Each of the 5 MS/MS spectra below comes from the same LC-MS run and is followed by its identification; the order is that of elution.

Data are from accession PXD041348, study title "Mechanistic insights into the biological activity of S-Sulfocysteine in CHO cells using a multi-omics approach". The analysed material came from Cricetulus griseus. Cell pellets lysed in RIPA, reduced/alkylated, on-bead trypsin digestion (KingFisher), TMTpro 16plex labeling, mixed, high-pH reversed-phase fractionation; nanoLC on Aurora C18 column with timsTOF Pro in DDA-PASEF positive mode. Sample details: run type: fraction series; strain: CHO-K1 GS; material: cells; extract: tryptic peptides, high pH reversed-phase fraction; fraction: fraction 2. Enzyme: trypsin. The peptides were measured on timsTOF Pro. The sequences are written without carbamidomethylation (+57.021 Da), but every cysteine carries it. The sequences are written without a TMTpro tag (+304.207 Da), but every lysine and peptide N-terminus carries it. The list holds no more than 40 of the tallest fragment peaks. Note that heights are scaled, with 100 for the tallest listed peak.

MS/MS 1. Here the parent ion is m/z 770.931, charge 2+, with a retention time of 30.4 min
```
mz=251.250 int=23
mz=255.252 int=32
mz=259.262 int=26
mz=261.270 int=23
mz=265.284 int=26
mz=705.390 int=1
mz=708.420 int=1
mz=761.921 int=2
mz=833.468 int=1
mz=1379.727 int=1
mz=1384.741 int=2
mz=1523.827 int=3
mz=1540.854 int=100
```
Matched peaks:
y3	708.420
b4	705.390
precursor-H2O++	761.921
precursor	1540.854
Candidates:
- SQGQQQEK | high
Modified residues: only the fixed ones
Cleavages seen: 2 of 7
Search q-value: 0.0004

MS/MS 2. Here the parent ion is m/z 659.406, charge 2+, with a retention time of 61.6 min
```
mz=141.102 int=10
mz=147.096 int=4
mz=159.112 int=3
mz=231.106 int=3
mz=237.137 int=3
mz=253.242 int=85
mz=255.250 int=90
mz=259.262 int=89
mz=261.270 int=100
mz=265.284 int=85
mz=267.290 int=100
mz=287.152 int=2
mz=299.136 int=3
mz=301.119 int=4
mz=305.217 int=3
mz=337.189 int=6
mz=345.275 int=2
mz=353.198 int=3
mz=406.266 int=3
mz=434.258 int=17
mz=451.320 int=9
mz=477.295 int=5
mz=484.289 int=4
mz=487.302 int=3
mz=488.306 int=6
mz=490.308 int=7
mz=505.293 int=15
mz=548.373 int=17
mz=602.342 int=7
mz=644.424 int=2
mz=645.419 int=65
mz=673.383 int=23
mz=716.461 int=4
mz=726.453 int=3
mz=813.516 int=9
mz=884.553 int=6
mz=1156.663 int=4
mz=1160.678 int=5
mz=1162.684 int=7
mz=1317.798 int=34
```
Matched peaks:
y1	451.320
y2	548.373
y3	645.419
y4	716.461
y5	813.516
y6	884.553
b1	434.258
b2	505.293
b3	602.342
b4	673.383
a1	406.266
a2	477.295
precursor	1317.798
int. APAP	337.189
tag ion	305.217
Candidates:
- EAPAPPK | very high
Modified residues: only the fixed ones
Cleavages seen: 6 of 6
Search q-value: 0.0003

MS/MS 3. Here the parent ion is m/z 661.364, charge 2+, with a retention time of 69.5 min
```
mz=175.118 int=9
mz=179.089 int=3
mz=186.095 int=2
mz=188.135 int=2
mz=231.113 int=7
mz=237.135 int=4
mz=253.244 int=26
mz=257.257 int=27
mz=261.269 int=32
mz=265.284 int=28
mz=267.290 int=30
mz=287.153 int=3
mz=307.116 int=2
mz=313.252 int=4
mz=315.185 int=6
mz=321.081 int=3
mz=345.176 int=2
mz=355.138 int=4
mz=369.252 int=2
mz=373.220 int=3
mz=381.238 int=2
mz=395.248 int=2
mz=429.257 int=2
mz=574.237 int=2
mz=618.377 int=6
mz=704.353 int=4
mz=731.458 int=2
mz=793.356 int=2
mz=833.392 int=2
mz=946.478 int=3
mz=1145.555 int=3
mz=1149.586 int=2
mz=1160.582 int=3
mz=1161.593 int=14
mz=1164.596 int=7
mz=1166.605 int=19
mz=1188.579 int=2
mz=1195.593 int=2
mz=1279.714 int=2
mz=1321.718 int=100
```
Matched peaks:
y1	175.118
y5	704.353
y6	833.392
y7	946.478
b3	618.377
b4	731.458
y4-NH3	574.237
precursor	1321.718
Candidates:
- ALEICQQR | high
Modified residues: only the fixed ones
Cleavages seen: 5 of 7
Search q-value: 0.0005
From protein: Vacuolar protein sorting-associated protein 41 homolog (Vps41, A0A8C2MLX3)

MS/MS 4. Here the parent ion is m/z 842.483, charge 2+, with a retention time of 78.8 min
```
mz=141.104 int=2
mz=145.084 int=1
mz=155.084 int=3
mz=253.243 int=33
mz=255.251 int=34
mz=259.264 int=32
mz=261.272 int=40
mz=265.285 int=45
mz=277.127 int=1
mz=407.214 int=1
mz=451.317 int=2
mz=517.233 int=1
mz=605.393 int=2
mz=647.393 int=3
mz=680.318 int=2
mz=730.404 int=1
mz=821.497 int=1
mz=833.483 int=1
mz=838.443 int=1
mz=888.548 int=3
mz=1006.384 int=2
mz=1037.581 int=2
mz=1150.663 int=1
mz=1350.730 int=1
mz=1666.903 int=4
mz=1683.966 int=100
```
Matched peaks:
y1	451.317
y4	821.497
y6	1037.581
y7	1150.663
b3	647.393
precursor-H2O++	833.483
precursor	1683.966
Candidates:
- QTISEQEIK | high
Modified residues: only the fixed ones
Cleavages seen: 4 of 8
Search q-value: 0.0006

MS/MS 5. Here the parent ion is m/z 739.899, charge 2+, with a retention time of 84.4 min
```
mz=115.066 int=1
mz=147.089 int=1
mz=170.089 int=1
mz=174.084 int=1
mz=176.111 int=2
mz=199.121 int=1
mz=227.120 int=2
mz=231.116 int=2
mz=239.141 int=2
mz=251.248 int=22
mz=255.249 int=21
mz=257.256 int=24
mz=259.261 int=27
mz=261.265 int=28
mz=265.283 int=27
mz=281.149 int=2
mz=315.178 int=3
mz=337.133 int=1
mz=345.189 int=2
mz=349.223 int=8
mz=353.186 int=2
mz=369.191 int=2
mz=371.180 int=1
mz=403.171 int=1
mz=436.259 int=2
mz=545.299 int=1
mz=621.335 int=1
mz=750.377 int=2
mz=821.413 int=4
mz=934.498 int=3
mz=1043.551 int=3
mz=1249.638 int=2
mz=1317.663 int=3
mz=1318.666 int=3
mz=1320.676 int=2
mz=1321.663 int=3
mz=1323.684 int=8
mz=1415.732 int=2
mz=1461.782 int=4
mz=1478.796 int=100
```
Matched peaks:
y4	545.299
y9	1043.551
b1	436.259
b3	621.335
b4	750.377
b5	821.413
b6	934.498
precursor	1478.796
Candidates:
- MANEAILQER | high
Modified residues: only the fixed ones
Cleavages seen: 5 of 9
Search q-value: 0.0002
From protein: Nuclear receptor coactivator 5 (Ncoa5, G3H8U6)